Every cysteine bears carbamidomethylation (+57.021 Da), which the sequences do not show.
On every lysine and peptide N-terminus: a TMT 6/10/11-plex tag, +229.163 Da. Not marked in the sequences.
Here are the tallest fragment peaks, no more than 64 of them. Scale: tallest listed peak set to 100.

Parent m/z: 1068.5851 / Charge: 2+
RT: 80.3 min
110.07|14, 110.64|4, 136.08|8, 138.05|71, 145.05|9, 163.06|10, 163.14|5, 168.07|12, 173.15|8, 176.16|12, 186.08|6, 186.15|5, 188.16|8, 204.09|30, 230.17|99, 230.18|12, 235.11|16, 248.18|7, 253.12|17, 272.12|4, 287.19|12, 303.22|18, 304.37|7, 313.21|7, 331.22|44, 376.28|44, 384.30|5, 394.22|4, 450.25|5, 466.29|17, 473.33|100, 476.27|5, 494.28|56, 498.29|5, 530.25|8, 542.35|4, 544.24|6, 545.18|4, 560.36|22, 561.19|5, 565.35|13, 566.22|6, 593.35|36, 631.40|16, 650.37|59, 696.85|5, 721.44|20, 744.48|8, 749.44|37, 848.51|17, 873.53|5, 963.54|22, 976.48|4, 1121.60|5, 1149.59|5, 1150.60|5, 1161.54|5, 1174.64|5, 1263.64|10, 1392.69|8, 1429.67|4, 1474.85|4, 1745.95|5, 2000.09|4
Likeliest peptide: TYVGVVDGENELASPK, confident
Mods: only the fixed ones; Monoisotopic mass: 2135.1516 Da; Error: +1.9 ppm; Explained intensity: 66%; Cleavages seen: 14 of 15; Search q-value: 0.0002; Protein: Villin-1 (VIL1, P09327); Protein positions: 206-221; Protein's organism: Homo sapiens
Matched peaks: 136.08 -> Y immonium, 230.17 -> tag ion, 272.12 -> internal-VDG, 303.22 -> a1, 331.22 -> b1, 376.28 -> y1, 466.29 -> a2, 473.33 -> y2, 476.27 -> b2-H2O, 494.28 -> b2, 542.35 -> y3-H2O, 560.36 -> y3, 565.35 -> a3, 593.35 -> b3, 631.40 -> y4, 650.37 -> b4, 721.44 -> a5, 744.48 -> y5, 749.44 -> b5, 848.51 -> b6, 873.53 -> y6, 963.54 -> b7, 1121.60 -> a9, 1149.59 -> b9, 1150.60 -> b9 isotope, 1263.64 -> b10, 1392.69 -> b11

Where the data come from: The specimen is from Homo sapiens. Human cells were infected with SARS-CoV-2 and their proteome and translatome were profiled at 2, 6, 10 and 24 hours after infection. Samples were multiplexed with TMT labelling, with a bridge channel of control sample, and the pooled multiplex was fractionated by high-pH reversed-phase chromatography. Experimental condition: run type: fraction series; material: cells; fraction: 4. The protease used was trypsin. Spectra were acquired by HCD fragmentation; the instrument was Q Exactive HF.